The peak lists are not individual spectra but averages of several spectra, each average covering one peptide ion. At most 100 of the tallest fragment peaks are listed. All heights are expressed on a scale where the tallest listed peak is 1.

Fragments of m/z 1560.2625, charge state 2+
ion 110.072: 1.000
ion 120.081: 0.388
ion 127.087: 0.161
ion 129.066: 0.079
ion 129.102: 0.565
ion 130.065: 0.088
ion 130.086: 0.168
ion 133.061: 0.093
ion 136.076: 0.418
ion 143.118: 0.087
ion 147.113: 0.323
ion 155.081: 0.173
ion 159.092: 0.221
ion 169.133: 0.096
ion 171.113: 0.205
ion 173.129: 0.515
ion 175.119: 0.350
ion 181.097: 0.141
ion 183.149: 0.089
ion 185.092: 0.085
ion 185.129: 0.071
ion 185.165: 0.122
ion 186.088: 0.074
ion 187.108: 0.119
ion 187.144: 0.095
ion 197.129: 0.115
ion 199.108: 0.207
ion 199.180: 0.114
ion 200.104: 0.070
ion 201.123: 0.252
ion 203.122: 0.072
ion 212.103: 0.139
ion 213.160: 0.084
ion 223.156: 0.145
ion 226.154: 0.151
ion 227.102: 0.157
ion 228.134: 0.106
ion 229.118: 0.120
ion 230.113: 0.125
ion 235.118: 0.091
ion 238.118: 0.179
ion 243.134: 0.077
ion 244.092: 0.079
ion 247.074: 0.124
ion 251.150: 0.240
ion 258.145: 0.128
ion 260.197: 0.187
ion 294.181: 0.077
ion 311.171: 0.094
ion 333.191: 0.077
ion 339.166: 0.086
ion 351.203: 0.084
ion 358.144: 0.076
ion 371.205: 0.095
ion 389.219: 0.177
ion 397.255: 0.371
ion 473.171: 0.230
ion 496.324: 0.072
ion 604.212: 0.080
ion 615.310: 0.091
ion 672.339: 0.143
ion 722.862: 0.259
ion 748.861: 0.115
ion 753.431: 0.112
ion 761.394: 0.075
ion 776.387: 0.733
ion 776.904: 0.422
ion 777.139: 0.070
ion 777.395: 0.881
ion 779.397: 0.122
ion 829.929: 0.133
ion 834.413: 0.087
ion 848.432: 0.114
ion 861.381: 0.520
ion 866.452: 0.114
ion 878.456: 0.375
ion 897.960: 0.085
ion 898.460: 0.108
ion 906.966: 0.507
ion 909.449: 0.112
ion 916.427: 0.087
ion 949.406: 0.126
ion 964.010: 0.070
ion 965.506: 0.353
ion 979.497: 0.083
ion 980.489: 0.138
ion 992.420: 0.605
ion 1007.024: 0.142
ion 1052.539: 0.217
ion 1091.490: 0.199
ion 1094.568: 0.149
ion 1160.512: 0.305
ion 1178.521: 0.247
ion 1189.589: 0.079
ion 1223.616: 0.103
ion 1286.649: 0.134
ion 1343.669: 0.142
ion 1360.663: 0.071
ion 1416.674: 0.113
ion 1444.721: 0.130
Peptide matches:
  KPYPEMDMVSIGP[+15.9949]TITGPHSPDEQVHIK (75%)
  KPYPEMDM[+15.9949]VSIGPTITGPHSPDEQVHIK (20%)
Assigned peaks (top candidate): {"147.113": "y1+", "260.197": "y2+", "397.255": "y3+", "496.324": "y4+", "753.431": "y6+", "965.506": "y8+", "1052.539": "y9+", "1189.589": "y10+", "1286.649": "y11+", "1343.669": "y12+", "1444.721": "y13+", "779.397": "y14++", "829.929": "y15++", "226.154": "b2+", "389.219": "b3+", "615.310": "b5+", "861.381": "b7+", "992.420": "b8+", "1091.490": "b9+", "1178.521": "b10+", "129.102": "y1-H2O+", "130.086": "y1-NH3+", "371.205": "b3-H2O+", "1160.512": "b10-H2O+", "258.145": "SIG internal", "358.144": "PEM internal", "473.171": "PEMD internal", "604.212": "PEMDM internal", "110.072": "H immonium", "136.076": "Y immonium"}

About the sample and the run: Derived from Escherichia coli. Frag. method: HCD.